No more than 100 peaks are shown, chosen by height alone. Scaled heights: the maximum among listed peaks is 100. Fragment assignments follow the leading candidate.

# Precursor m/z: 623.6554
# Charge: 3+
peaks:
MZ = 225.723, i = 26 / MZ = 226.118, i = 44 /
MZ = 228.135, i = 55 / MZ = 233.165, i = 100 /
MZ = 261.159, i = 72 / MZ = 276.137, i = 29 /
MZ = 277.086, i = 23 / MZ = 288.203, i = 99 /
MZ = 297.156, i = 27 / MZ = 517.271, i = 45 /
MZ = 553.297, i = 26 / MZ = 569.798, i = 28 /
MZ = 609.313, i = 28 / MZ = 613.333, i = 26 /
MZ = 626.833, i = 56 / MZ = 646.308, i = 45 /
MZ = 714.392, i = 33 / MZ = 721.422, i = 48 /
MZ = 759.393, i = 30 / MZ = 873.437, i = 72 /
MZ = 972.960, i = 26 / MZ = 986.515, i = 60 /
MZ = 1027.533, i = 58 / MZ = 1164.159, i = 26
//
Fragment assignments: y5 = 613.333, y6 = 714.392, y9 = 1027.533, y11^2 = 626.833, b3 = 228.135, y10-NH3^2 = 569.798, b6-CH4SO = 553.297, PQA internal = 297.156
ID: GGLEM(ox)LPQALETHLTSR - very likely
Monoisotopic mass: 1867.9462 Da | Share of listed intensity explained: 29% | Organism: Homo sapiens | Measured neutral mass: 1867.944 Da | Residues the ladder does not order: G1-L3, E4-L6, P7-Q8, A9-E11, H13-R17

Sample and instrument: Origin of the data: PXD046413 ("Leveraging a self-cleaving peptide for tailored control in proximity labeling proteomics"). This sample is of Homo sapiens origin. For digestion, trypsin was used. Note that the instrument was Q Exactive HF. These are deconvoluted peaks, so an ion of higher charge, the precursor included, can appear at its 1+ m/z.